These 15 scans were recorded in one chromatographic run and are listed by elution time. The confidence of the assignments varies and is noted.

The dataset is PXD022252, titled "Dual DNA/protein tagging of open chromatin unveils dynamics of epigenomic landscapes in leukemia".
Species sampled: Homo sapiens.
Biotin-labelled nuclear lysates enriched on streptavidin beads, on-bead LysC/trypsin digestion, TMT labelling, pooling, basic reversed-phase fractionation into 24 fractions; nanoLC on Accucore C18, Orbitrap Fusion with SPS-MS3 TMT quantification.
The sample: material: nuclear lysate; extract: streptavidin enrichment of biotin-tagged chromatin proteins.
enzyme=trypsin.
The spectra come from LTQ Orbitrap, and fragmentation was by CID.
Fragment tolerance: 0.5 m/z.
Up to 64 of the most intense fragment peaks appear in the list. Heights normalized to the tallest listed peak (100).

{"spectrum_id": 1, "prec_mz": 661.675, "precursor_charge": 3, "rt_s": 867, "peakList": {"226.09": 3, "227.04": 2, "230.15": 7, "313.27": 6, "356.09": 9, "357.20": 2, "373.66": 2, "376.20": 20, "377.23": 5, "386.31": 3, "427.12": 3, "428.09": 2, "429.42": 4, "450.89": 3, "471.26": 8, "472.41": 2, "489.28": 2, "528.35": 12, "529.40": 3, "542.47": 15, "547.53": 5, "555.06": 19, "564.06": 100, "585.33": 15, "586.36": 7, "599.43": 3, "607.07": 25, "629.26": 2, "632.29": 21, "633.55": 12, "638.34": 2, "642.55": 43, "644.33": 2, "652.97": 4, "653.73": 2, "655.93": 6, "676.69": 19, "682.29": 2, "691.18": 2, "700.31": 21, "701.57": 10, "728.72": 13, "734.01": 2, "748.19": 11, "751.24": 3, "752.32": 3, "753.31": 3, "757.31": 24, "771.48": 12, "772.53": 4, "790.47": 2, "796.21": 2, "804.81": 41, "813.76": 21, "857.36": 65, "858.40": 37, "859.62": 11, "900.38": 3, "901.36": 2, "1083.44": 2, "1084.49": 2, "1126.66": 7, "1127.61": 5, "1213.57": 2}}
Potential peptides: none found

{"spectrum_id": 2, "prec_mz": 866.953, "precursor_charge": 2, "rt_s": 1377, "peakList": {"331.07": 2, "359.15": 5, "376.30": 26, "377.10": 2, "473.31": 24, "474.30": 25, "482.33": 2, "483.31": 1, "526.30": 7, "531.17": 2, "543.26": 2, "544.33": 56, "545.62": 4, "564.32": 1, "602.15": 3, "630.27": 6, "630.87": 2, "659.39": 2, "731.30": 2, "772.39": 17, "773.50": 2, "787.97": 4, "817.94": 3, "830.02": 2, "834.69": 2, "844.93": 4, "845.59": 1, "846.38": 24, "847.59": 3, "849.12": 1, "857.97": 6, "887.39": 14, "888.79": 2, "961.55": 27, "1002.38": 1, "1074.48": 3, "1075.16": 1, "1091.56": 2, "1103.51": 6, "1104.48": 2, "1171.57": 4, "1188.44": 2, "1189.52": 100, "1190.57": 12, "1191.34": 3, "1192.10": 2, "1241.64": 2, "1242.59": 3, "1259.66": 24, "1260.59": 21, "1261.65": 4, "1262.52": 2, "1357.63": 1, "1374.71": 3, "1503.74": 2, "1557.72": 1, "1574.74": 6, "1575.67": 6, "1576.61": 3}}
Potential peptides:
* [TMT6plex]-EN[Deamidated]GVTDDLDAPK[TMT6plex] 0.99
Peak identities: 331.07 a1, 359.15 b1, 376.30 y1, 377.10 y1 M+1, 473.31 y2, 474.30 b2, 526.30 y3-H2O, 543.26 y8-H2O++, 544.33 y3, 630.27 b4, 659.39 y4, 731.30 b5, 772.39 y5, 773.50 y5 M+1, 846.38 b6, 857.97 prec-H2O++, 887.39 y6, 961.55 b7, 1074.48 b8, 1103.51 y8, 1104.48 y8 M+1, 1171.57 b9-H2O, 1189.52 b9, 1190.57 b9 M+1, 1241.64 y10-H2O, 1259.66 y10, 1260.59 b10, 1261.65 b10 M+1, 1374.71 y11

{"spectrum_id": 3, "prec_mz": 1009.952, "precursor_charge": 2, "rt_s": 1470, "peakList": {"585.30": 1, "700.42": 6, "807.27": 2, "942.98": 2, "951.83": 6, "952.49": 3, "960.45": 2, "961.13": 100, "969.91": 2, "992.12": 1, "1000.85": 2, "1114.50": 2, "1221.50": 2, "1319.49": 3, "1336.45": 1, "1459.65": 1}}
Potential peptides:
* [TMT6plex]-LLEDSEES[Phospho]SEETVSR 0.45
* [TMT6plex]-LLEDS[Phospho]EESSEETVSR 0.35
* [TMT6plex]-LLEDSEESS[Phospho]EETVSR 0.05
Localization is not certain.
Peak identities for the first candidate: 585.30 b3, 700.42 b4, 961.13 prec-H3PO4++, 1000.85 prec-H2O++, 1114.50 b8-H3PO4, 1221.50 y11-H3PO4, 1319.49 y11, 1336.45 y12-H3PO4, 1459.65 b11-H3PO4

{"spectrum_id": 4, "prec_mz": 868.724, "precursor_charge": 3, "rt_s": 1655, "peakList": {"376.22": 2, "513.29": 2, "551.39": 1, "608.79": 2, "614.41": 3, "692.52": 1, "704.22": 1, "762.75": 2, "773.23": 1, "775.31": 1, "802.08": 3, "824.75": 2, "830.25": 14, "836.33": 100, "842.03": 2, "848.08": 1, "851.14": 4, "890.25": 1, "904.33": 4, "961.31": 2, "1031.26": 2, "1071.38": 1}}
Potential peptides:
* [TMT6plex]-TDEEAEGPYS[Phospho]DNEMLTHK[TMT6plex] 0.98
Peak identities: 376.22 y1, 513.29 y2, 614.41 y3, 775.31 b5, 802.08 y12-H3PO4++, 824.75 b13-H3PO4++, 836.33 prec-H3PO4+++, 851.14 y12++, 904.33 b6, 1031.26 y16-H3PO4++

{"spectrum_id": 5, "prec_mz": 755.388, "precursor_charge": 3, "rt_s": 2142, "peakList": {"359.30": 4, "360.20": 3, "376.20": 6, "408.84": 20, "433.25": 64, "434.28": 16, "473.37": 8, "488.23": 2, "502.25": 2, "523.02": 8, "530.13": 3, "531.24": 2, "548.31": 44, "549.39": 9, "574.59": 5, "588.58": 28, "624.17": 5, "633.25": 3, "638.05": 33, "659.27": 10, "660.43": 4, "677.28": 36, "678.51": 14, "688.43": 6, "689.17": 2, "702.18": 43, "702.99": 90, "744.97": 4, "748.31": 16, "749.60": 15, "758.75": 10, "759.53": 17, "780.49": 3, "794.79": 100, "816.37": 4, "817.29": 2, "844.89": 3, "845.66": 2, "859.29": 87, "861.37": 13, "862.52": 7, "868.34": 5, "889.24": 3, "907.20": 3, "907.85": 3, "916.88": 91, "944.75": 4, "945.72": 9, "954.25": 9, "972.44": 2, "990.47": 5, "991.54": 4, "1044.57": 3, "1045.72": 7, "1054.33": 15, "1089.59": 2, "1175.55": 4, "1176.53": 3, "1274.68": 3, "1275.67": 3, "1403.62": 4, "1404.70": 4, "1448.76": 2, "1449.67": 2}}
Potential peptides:
* [TMT6plex]-EERGDEVMVELAEN[Deamidated]GK[TMT6plex] 0.99
Peak identities: 376.20 y1, 408.84 b5++, 433.25 y2, 434.28 y2 M+1, 473.37 b6++, 488.23 b2, 548.31 y3, 549.39 y3 M+1, 588.58 b8++, 638.05 b9++, 659.27 y4-H2O, 677.28 y4, 702.18 b10++, 748.31 y5, 749.60 prec-H2O+++, 758.75 b11++, 794.79 b12++, 816.37 b5, 817.29 b5 M+1, 859.29 b13++, 861.37 y6, 862.52 y6 M+1, 916.88 b14++, 972.44 y7-H2O, 990.47 y7, 991.54 y7 M+1, 1044.57 b7, 1089.59 y8, 1175.55 b8, 1176.53 b8 M+1, 1274.68 b9, 1403.62 b10, 1404.70 b10 M+1, 1448.76 y11, 1449.67 y11 M+1

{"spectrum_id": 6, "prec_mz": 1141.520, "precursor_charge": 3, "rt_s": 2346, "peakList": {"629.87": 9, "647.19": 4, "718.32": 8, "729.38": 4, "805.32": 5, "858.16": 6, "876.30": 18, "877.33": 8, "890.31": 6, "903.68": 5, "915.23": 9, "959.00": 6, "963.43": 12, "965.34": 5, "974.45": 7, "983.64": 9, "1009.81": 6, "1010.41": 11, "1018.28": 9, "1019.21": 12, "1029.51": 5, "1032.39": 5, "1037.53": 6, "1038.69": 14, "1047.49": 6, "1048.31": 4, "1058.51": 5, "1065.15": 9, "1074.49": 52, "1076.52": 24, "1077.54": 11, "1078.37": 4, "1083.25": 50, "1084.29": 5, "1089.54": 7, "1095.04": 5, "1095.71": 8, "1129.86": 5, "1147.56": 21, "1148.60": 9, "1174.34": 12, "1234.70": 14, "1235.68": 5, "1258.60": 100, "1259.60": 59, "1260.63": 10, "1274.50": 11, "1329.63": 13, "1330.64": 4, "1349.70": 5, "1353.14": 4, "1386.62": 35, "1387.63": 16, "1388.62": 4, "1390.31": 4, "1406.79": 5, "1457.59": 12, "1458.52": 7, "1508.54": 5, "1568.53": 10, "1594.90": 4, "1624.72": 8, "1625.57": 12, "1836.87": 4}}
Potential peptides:
* [TMT6plex]-DNSTASASLASN[Deamidated]GTSGGQEAGAPEEEEDELLR 0.90
Peak identities: 629.87 y10++, 647.19 b4, 718.32 b5, 729.38 y13++, 805.32 b6, 876.30 b7, 877.33 b7 M+1, 915.23 y17++, 963.43 b8, 974.45 b19-H2O++, 983.64 b19++, 1010.41 b20-H2O++ or b20-NH3++, 1019.21 b20++, 1032.39 y8, 1037.53 y20++, 1038.69 b21-H2O++, 1047.49 b21++, 1058.51 b9-H2O, 1074.49 b22-H2O++, 1076.52 b9, 1077.54 b9 M+1, 1083.25 b22++, 1095.04 y21++, 1147.56 b10, 1148.60 b10 M+1, 1174.34 y23++, 1234.70 b11, 1235.68 b11 M+1, 1258.60 y10, 1259.60 y10 M+1, 1274.50 y25++, 1329.63 y11, 1330.64 y11 M+1, 1349.70 b12, 1353.14 y27++, 1386.62 y12, 1387.63 y12 M+1, 1457.59 y13, 1458.52 y13 M+1, 1568.53 b30++, 1624.72 b31++, 1836.87 b18

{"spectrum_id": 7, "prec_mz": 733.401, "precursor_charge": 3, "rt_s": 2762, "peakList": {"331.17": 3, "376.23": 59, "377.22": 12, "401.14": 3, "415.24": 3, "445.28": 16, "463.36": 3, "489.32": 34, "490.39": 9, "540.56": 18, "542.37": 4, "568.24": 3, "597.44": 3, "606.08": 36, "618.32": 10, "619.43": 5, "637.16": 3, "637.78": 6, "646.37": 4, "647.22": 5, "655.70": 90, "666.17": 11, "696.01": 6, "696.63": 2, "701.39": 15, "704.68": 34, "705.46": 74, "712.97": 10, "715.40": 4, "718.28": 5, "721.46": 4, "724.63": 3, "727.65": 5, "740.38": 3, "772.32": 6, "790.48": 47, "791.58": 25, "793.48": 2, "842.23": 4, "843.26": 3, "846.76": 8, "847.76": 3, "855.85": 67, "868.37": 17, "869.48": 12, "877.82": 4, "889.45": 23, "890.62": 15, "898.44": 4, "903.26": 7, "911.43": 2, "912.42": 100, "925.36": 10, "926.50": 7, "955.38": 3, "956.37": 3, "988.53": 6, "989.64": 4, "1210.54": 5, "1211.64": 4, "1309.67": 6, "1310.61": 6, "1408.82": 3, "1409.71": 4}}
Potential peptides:
* [TMT6plex]-TGGPPTQGPGMVVGDELK[TMT6plex] 0.99
Peak identities: 331.17 b1, 376.23 y1, 377.22 y1 M+1, 445.28 b3 or y6++, 489.32 y2, 490.39 y2 M+1, 540.56 b10++, 542.37 b4, 606.08 b11++, 618.32 y3, 619.43 y3 M+1, 646.37 b12-H2O++, 655.70 b12++, 666.17 y11++, 704.68 b13++, 715.40 y4-H2O, 740.38 b6, 790.48 y5, 791.58 y5 M+1, 846.76 b16-H2O++ or b16-NH3++, 855.85 b16++, 868.37 b7 or y15-H2O++, 889.45 y6, 890.62 y6 M+1, 912.42 b17++, 925.36 b8, 926.50 b8 M+1, 988.53 y7, 989.64 y7 M+1, 1210.54 b11, 1211.64 b11 M+1, 1309.67 b12, 1310.61 b12 M+1, 1408.82 b13

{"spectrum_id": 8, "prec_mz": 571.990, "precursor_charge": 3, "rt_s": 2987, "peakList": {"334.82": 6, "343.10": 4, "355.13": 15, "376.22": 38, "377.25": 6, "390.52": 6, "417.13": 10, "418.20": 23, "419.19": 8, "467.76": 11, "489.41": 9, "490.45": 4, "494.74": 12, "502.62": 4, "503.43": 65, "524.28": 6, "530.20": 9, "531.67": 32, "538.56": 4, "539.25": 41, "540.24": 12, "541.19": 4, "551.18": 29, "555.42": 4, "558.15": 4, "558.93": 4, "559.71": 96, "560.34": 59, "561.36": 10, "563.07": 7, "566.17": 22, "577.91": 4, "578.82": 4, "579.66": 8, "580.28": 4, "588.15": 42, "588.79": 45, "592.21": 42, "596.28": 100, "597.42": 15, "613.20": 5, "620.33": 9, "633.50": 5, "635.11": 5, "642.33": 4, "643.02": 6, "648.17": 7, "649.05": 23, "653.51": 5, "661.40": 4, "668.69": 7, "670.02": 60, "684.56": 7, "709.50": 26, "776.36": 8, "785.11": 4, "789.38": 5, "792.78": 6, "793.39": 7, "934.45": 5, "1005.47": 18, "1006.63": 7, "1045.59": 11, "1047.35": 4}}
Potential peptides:
* [TMT6plex]-LSQNN[Deamidated]FALGYK[TMT6plex] 0.60
* [TMT6plex]-LSQN[Deamidated]NFALGYK[TMT6plex] 0.40
Localization is not certain.
Peak identities for the first candidate: 355.13 y4++, 376.22 y1, 377.25 y1 M+1, 467.76 b6++, 494.74 b7-H2O++ or b7-NH3++, 503.43 b7++, 539.25 y2, 559.71 b8++, 566.17 prec-H2O+++, 588.79 b9++, 596.28 y3, 597.42 y3 M+1, 643.02 y9++, 670.02 b10++, 709.50 y4, 934.45 b6, 1005.47 b7, 1006.63 b7 M+1

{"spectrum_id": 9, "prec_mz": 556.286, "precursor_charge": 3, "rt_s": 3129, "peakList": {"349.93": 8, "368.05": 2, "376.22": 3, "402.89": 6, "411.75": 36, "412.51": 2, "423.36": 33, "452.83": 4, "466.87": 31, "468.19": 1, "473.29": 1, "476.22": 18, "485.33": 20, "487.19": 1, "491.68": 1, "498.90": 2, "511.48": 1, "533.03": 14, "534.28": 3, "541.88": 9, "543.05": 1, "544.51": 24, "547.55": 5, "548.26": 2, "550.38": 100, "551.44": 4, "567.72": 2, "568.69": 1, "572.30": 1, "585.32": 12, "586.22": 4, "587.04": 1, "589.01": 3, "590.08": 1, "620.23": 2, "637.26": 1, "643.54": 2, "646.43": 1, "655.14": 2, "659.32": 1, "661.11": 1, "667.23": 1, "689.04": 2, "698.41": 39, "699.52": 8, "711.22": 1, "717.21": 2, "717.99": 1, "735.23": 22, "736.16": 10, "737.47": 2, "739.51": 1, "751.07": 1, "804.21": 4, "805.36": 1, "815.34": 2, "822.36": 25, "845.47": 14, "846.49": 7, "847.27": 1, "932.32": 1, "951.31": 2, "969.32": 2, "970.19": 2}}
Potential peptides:
* [TMT6plex]-ELILFSN[Deamidated]SDNER 0.85
* [TMT6plex]-ELILFSNSDN[Deamidated]ER 0.10
Localization is not certain.
Peak identities for the first candidate: 411.75 y7++, 423.36 b5++, 466.87 b6++, 476.22 y8-H2O++, 485.33 y8++, 533.03 y4 or y9-H2O++, 541.88 y9++, 550.38 prec-H2O+++, 567.72 b8++, 585.32 b3, 586.22 b3 M+1, 620.23 y5, 698.41 b4, 699.52 b4 M+1, 717.21 y6-H2O, 735.23 y6, 736.16 y6 M+1, 804.21 y7-H2O, 805.36 y7-H2O M+1, 822.36 y7, 845.47 b5, 846.49 b5 M+1, 951.31 y8-H2O, 969.32 y8

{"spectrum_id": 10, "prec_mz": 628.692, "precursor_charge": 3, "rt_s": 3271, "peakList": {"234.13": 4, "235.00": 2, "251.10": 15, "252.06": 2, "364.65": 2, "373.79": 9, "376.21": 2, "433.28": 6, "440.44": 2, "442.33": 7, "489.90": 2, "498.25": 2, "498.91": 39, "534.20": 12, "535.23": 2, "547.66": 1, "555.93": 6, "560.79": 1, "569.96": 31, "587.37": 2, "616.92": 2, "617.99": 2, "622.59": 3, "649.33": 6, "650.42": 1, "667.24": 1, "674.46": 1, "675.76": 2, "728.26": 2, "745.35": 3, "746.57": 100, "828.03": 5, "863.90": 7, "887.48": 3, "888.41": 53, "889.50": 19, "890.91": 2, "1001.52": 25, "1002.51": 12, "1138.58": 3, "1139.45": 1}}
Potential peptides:
* [TMT6plex]-PIFSVDIHPDGTK[TMT6plex] 0.99
Peak identities: 373.79 y5++, 376.21 y1, 442.33 y6++, 498.91 y7++, 534.20 y3, 535.23 y3 M+1, 569.96 b8++, 587.37 b3, 622.59 prec-H2O+++, 675.76 b10++, 728.26 y5-H2O, 888.41 b6, 889.50 b6 M+1, 1001.52 b7, 1002.51 b7 M+1, 1138.58 b8, 1139.45 b8 M+1

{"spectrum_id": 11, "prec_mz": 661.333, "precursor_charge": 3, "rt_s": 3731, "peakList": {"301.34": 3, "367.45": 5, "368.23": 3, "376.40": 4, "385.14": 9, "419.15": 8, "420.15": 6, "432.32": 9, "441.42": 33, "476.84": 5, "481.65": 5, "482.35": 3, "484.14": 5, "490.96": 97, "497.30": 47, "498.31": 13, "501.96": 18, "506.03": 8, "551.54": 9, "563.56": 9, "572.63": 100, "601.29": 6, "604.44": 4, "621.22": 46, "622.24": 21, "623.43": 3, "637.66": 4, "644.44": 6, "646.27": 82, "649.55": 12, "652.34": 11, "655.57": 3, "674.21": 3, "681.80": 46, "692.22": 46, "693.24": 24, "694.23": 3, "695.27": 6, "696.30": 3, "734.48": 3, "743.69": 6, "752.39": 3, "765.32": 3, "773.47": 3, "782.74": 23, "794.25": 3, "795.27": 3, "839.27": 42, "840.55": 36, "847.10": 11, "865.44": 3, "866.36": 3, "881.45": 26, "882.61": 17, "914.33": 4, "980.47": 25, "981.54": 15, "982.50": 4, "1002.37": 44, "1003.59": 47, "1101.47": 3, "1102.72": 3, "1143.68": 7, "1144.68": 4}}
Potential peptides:
* [TMT6plex]-APVPTGEVYFADSFD[Dehydrated]R 0.40
* [TMT6plex]-APVPTGEVYFADS[Dehydrated]FDR 0.40
* [TMT6plex]-APVPTGEVYFAD[Dehydrated]SFDR 0.10
Localization is not certain.
Peak identities for the first candidate: 419.15 y3, 441.42 b7++, 490.96 b8++, 497.30 b3, 498.31 b3 M+1, 501.96 y8++, 551.54 y9++, 572.63 b9++, 621.22 y5, 622.24 y5 M+1, 644.44 y11++, 646.27 b10++, 674.21 y6-H2O, 681.80 b11++, 692.22 y6, 693.24 y6 M+1, 752.39 b6, 782.74 b13++, 839.27 y7, 847.10 b14-H2O++, 881.45 b7, 882.61 b7 M+1, 980.47 b8, 981.54 b8 M+1, 1002.37 y8, 1101.47 y9, 1143.68 b9, 1144.68 b9 M+1

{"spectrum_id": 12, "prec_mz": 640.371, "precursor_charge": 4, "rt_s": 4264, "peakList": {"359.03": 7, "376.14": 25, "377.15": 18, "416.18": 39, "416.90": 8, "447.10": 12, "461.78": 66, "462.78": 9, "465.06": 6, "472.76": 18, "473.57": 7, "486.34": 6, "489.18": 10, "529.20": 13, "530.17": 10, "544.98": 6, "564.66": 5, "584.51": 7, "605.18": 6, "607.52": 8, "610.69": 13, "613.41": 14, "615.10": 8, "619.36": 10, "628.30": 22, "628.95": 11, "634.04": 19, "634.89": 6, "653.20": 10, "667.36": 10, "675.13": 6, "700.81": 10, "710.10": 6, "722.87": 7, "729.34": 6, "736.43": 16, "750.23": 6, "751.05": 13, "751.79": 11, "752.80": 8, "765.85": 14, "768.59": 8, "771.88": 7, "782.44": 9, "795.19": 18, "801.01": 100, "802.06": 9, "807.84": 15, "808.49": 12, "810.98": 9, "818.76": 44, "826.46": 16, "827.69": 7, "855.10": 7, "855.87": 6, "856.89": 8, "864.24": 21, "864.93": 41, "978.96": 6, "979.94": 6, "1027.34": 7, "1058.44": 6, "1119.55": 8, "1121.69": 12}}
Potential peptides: no confident match

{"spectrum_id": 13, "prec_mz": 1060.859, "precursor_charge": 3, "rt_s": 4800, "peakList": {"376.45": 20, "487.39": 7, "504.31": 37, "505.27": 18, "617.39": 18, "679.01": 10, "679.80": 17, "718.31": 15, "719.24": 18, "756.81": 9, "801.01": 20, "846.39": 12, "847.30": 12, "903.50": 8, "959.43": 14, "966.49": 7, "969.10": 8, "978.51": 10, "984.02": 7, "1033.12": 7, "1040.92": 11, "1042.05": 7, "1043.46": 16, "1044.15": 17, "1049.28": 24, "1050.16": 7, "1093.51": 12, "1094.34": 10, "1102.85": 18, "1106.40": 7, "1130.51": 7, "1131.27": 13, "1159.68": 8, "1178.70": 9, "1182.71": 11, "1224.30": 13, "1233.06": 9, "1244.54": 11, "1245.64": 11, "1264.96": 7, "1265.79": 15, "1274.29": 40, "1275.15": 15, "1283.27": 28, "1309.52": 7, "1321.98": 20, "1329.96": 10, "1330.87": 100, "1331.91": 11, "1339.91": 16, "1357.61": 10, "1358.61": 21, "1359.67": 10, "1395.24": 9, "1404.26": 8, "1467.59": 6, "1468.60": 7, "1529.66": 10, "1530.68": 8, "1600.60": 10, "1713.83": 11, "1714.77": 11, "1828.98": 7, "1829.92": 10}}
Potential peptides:
* [TMT6plex]-LLEDGED[Dehydrated]FNLGDALDSSNSMQTIQK[TMT6plex] 0.25
* [TMT6plex]-LLED[Dehydrated]GEDFNLGDALDSSNSMQTIQK[TMT6plex] 0.25
* [TMT6plex]-LLEDGE[Dehydrated]DFNLGDALDSSNSMQTIQK[TMT6plex] 0.20
* [TMT6plex]-LLE[Dehydrated]DGEDFNLGDALDSSNSMQTIQK[TMT6plex] 0.20
Localization is not certain.
Peak identities for the first candidate: 376.45 y1, 487.39 y2-NH3, 504.31 y2, 617.39 y3, 718.31 y4, 801.01 b13++, 846.39 y5, 903.50 y15-H2O++, 966.49 b7-NH3, 969.10 y16++, 1093.51 b19-H2O++, 1102.85 b19++, 1130.51 b8, 1178.70 y8, 1244.54 b9, 1245.64 b9 M+1, 1265.79 y9, 1357.61 b10, 1467.59 y11, 1468.60 y11 M+1, 1529.66 b12, 1530.68 b12 M+1, 1600.60 b13, 1713.83 b14, 1714.77 b14 M+1, 1828.98 b15

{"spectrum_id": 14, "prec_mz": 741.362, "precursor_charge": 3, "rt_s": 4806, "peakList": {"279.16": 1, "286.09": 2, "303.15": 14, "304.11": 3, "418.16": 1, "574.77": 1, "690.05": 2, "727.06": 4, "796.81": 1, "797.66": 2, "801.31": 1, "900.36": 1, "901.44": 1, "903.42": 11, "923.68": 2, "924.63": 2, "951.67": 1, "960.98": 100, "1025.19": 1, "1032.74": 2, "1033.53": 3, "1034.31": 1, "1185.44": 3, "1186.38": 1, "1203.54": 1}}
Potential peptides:
* [TMT6plex]-FFGGYVPEMVLTPDDQR and a sodium ion in place of a proton (+21.982 Da), position not fixed by the fragments 0.40
Peak identities: 303.15 y2, 903.42 b14++

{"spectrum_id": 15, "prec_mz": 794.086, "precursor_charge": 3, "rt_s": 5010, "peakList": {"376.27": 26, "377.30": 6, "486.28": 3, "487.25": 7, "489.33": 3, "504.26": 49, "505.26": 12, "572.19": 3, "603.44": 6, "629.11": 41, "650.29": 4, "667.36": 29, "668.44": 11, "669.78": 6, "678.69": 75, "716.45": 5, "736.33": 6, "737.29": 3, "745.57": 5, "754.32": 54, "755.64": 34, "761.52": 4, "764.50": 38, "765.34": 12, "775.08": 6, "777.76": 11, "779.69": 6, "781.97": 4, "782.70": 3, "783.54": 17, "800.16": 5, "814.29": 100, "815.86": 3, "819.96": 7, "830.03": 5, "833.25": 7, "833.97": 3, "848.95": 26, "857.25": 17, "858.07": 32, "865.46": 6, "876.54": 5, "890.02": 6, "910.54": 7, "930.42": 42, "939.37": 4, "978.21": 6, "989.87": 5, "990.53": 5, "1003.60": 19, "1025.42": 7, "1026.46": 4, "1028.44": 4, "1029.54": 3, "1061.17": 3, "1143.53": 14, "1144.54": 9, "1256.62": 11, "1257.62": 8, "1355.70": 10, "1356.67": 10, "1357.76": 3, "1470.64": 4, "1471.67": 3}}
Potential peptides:
* [TMT6plex]-PFLDYYDLVDGVSYQK[TMT6plex] 0.99
Peak identities: 376.27 y1, 377.30 y1 M+1, 486.28 y2-H2O, 487.25 y2-NH3, 504.26 y2, 505.26 y2 M+1, 629.11 b8++, 667.36 y3, 668.44 y3 M+1, 678.69 b9++, 754.32 y4, 755.64 b11-H2O++, 764.50 b11++, 814.29 b12++, 857.25 b13++, 865.46 b5, 910.54 y6, 1025.42 y7, 1026.46 y7 M+1, 1028.44 b6, 1029.54 b6 M+1, 1143.53 b7, 1144.54 b7 M+1, 1256.62 b8, 1257.62 b8 M+1, 1355.70 b9, 1356.67 b9 M+1, 1470.64 b10, 1471.67 b10 M+1